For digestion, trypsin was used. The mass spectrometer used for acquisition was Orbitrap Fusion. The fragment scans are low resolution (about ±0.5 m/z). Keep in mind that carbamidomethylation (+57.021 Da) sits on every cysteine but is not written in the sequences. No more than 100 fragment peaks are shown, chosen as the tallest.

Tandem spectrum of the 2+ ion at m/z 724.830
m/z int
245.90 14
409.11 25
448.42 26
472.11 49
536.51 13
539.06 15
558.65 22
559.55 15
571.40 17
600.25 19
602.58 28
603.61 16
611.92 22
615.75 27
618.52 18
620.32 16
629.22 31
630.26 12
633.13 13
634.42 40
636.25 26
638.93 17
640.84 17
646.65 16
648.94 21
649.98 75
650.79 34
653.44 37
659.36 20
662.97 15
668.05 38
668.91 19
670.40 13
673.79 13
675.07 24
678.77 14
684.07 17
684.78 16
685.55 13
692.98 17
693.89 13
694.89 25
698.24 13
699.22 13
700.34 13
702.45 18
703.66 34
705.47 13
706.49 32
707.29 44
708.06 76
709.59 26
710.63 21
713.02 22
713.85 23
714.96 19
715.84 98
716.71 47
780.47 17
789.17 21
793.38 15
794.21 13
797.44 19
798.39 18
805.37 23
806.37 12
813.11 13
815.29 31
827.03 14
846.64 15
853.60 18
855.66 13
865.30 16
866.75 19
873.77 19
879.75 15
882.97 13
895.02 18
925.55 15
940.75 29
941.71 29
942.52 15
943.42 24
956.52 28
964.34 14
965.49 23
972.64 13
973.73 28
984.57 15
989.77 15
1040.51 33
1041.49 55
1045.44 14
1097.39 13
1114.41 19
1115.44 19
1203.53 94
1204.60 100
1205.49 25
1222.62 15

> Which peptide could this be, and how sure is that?
NMYDQYWLSTK, probability 0.99

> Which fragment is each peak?
245.90 (b2+), 409.11 (b3+), 448.42 (y4+), 634.42 (y5+), 668.05 (y10++), 715.84 (p-H2O++), 797.44 (y6+), 815.29 (b6+), 925.55 (y7+), 1040.51 (y8+), 1097.39 (b8-NH3+), 1114.41 (b8+), 1203.53 (y9+)